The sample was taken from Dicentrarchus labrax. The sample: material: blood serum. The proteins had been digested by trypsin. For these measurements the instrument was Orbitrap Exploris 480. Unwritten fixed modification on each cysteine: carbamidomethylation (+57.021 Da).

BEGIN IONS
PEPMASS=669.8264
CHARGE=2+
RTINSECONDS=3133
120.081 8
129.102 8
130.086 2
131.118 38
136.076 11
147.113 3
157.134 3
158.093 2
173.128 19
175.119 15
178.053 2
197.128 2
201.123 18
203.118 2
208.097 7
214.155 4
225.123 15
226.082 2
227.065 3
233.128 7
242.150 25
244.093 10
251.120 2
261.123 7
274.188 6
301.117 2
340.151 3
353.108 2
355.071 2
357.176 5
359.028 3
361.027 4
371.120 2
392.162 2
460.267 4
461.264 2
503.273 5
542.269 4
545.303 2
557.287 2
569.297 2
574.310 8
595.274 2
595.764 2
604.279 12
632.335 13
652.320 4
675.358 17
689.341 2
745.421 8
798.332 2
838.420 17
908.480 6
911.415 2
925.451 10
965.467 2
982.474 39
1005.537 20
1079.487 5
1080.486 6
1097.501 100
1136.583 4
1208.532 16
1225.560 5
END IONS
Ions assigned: 136.08 imm. Y, 158.09 y1-NH3, 175.12 y1, 214.16 a2, 225.12 b2-NH3, 242.15 b2, 244.09 int QD, 274.19 y2, 340.15 b3-NH3, 357.18 b3, 460.27 y3, 557.29 y4-NH3, 574.31 y4, 604.28 y10-H2O²⁺, 675.36 y5, 838.42 y6, 925.45 y7, 982.47 y8, 1079.49 y9-H2O, 1080.49 y9-H2O isotope, 1097.50 y9, 1208.53 y10-NH3, 1225.56 y10
Proposed peptide: LQDGSYTNWVR (confidence 99%)
Chemical formula: C59H87N17O19
Theoretical neutral mass: 1337.6364 Da
Mass error: +1.4 ppm
Explained intensity: 59%
Bond coverage: 10 of 10
Measured neutral mass: 1337.638 Da
Stretches of unproven order: none
Probably co-isolated: TVMPYISTTPAR, 2+, precursor 668.85. Ions: 201.12 b2, 545.30 y5, 632.34 y6, 745.42 y7, 908.48 y8, 1005.54 y9, 1136.58 y10